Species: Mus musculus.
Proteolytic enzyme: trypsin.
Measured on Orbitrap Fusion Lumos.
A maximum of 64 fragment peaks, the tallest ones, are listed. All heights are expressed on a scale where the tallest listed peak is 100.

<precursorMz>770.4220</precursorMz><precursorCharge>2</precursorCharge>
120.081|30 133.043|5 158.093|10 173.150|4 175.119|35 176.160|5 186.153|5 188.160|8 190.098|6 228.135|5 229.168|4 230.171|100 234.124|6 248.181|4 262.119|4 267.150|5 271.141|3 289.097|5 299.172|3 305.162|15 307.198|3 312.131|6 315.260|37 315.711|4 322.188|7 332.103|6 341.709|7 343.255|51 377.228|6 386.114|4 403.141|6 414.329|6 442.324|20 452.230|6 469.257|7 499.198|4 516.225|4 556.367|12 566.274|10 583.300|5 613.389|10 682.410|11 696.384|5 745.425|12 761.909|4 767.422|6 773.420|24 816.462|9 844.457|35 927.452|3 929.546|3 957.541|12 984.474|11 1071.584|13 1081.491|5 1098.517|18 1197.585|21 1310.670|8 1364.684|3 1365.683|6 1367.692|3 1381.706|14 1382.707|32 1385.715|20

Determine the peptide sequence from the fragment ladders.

Charge 2+ and m/z 770.4220 put the neutral mass of the precursor at 1538.829 Da.

y series, reading in from the C-terminus, initial value water plus a proton (19.018):
y1 175.119: +156.101 = R
y2 322.188: +147.069 = F
y3 469.257: +147.069 = F
y4 583.300: +114.043 = N
y5 696.384: +113.084 = L/I
y6 767.422: +71.038 = A
y7 927.452: +160.030 = C(+57.02)
y8 984.474: +57.022 = G
y9 1098.517: +114.043 = N
y10 1197.585: +99.068 = V
Going from the last y ion to the whole peptide (MH+): 342.25 = L/I with the terminal +229.16

b ions in order from the N-terminus, measured from a proton (1.007):
b1 343.255: +342.248 = L/I with the terminal +229.16
b2 442.324: +99.069 = V
b3 556.367: +114.043 = N
b4 613.389: +57.022 = G
b5 773.420: +160.031 = C(+57.02)
b6 844.457: +71.037 = A
b7 957.541: +113.084 = L/I
b8 1071.584: +114.043 = N
From the last b ion to the whole peptide (MH+ - H2O): 450.24 = a stretch that the mass alone does not identify

The spectrum is assigned to [+229.1629]-LVNGC[+57.0215]ALNFFR, calculated mass 1538.823 Da. These steps cannot tell L from I.

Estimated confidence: high
Peak annotations: {"cleaved tag": 230.171, "b1": 343.255, "a1": 315.260, "y1": 175.119, "b6": 844.457, "Imm-F": 120.081, "b5": 773.420, "y10": 1197.585, "b2": 442.324, "y9": 1098.517, "y2-NH3": 305.162, "b8": 1071.584, "b7": 957.541, "a5": 745.425, "b3": 556.367, "y8": 984.474, "y1-NH3": 158.093, "b4": 613.389, "y4-NH3": 566.274, "a6": 816.462, "y2": 322.188, "y3": 469.257, "y6": 767.422, "a2": 414.329, "internal NGC[+57.0215]A": 403.141, "internal NF-CO": 234.124, "internal NGC[+57.0215]": 332.103, "y3-NH3": 452.230, "y9-NH3": 1081.491, "y4": 583.300, "internal LN": 228.135, "y5": 696.384, "Imm-C(cam)": 133.043, "internal GC[+57.0215]A": 289.097, "internal NF": 262.119, "prec-NH3^2": 761.909, "internal ALN": 299.172, "internal VNG": 271.141, "a7": 929.546, "y7": 927.452}